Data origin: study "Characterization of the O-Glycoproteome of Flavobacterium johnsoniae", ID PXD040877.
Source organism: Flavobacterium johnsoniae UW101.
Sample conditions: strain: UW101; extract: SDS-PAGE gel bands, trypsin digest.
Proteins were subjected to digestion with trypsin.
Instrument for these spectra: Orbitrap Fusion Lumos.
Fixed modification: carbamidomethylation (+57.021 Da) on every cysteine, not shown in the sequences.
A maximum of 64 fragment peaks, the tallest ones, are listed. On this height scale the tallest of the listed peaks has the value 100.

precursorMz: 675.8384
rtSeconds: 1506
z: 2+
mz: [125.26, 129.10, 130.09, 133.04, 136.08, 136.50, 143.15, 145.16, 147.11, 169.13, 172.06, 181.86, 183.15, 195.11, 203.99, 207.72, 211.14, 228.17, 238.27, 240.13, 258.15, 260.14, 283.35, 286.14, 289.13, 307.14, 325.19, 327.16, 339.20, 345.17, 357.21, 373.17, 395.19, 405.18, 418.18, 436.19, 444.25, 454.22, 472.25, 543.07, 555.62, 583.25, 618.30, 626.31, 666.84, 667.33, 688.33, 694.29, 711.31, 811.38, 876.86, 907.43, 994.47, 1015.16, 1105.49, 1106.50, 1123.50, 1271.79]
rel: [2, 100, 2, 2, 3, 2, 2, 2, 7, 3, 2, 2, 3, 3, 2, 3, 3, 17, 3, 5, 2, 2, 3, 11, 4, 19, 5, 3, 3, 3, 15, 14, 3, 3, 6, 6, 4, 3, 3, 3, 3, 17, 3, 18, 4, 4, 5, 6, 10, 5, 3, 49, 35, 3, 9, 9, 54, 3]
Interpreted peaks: 147.11 (y1+); 307.14 (y2+); 436.19 (y3+); 583.25 (y4+); 711.31 (y5+); 907.43 (y7+); 454.22 (y7++); 994.47 (y8+); 1123.50 (y9+); 626.31 (y10++); 228.17 (b2+); 357.21 (b3+); 444.25 (b4+); 129.10 (y1-H2O+); 130.09 (y1-NH3+); 289.13 (y2-H2O+); 418.18 (y3-H2O+); 694.29 (y5-NH3+); 1105.49 (y9-H2O+); 211.14 (b2-NH3+); 339.20 (b3-H2O+); 666.84 (parent-H2O++); 667.33 (parent-NH3++); 240.13 (internal-KE-H2O); 258.15 (internal-KE); 325.19 (internal-PVQ); 327.16 (internal-KES-H2O); 345.17 (internal-KES); 405.18 (internal-QFE); 472.25 (internal-PVQF); 133.04 (imm C(cam)); 1106.50 (y9-H2O+ M+1)
Interpretation: VKESPVQFECK [high]
Chemical formula: C59H95N15O19S
Calculated monoisotopic mass: 1349.6649 Da
Matched intensity: 83%
Backbone bonds with an ion: 9 of 10
From protein: Conserved protein/domain typically associated with flavoprotein oxygenase DIM6/NTAB family-like protein (Fjoh_1593, A5FJK1)
Species: Flavobacterium johnsoniae
Observed mass: 1349.662 Da